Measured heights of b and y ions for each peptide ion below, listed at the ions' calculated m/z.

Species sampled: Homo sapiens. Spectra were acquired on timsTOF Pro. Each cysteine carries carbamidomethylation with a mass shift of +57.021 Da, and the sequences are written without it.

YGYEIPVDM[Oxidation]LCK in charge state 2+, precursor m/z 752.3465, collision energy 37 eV
    221.09|43% b2
    384.16|24% b3
    513.20|81% b4
    567.26|20% y4
    626.28|26% b5
    682.29|31% y5
    781.36|16% y6
    878.41|100% y7
    991.50|24% y8
    1120.54|16% y9
    1283.60|22% y10
    1340.62|23% y11

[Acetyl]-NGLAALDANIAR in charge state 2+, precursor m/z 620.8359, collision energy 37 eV
    327.17|100% b3
    398.20|97% b4
    469.24|27% b5
    659.35|31% y6
    772.43|42% y7
    843.47|23% y8
    914.51|30% y9

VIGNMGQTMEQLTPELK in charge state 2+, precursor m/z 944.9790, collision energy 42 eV
    384.22|44% b4
    486.29|100% y4
    515.26|4% b5
    572.29|27% b6
    587.34|39% y5
    700.34|53% b7
    700.42|34% y6
    801.39|25% b8
    828.48|19% y7
    932.43|25% b9
    957.53|36% y8
    1061.48|4% b10
    1088.57|13% y9
    1189.53|38% b11
    1189.61|30% y10
    1317.67|16% y11
    1374.69|22% y12
    1403.67|38% b13
    1676.80|13% y15

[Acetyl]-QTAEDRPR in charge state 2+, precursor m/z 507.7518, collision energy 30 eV
    272.17|100% y2
    672.34|28% y5
    743.33|33% b6
    743.38|21% y6
    844.43|19% y7

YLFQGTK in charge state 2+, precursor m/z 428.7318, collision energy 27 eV
    248.16|99% y2
    277.15|60% b2
    305.18|66% y3
    433.24|73% y4
    580.31|100% y5
    693.39|55% y6

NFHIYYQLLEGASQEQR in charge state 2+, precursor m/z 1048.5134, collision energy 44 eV
    399.18|82% b3
    560.28|33% y4
    675.32|73% b5
    775.37|84% y7
    1017.50|83% y9
    1192.61|75% b9
    1321.66|100% b10
    1421.70|52% y12
    1584.77|24% y13

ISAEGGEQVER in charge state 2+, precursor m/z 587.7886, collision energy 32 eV
    201.12|100% b2
    403.23|57% y3
    531.29|19% y4
    660.33|51% y5
    717.35|43% y6
    774.37|54% y7
    871.42|35% b9
    903.42|72% y8
    974.45|74% y9
    1061.49|29% y10

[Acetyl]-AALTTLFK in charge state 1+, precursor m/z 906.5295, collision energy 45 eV
    399.22|90% b4
    407.27|61% y3
    500.27|100% b5
    508.31|98% y4
    609.36|67% y5
    613.36|54% b6
    722.44|52% y6

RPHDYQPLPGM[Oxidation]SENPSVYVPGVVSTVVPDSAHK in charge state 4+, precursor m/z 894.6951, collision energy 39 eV
    399.19|67% b6(2+)
    442.24|64% y4
    504.26|44% b8(2+)
    506.25|58% b4
    552.78|89% b9(2+)
    570.31|47% y11(2+)
    654.32|56% y6
    669.31|47% b5
    696.88|62% y14(2+)
    753.39|100% y7
    797.37|85% b6
    953.51|30% y9
    969.52|32% y19(2+)
    1007.51|25% b8
    1040.54|53% y10
    1092.51|40% b19(2+)
    1134.58|7% y22(2+)
    1139.61|22% y11
    1169.55|56% b21(2+)
    1219.08|69% b22(2+)
    1268.62|58% b23(2+)
    1295.70|32% y13
    1392.75|29% y14

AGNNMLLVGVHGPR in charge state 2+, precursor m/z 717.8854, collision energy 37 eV
    329.19|32% y3
    466.25|34% y4
    488.19|27% b5
    565.32|36% y5
    601.28|25% b6
    622.34|48% y6
    714.36|38% b7
    721.41|100% y7
    834.49|87% y8
    870.45|28% b9
    947.58|21% y9
    1078.62|23% y10
    1106.58|69% b11
    1192.66|37% y11

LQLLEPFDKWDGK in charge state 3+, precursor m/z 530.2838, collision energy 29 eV
    242.15|46% b2
    319.16|58% y3
    496.75|88% y8(2+)
    505.24|31% y4
    633.34|55% y5
    674.35|71% y11(2+)
    738.38|60% y12(2+)
    748.36|92% y6
    895.43|79% y7
    992.48|100% y8
    1121.53|38% y9
    1234.61|30% y10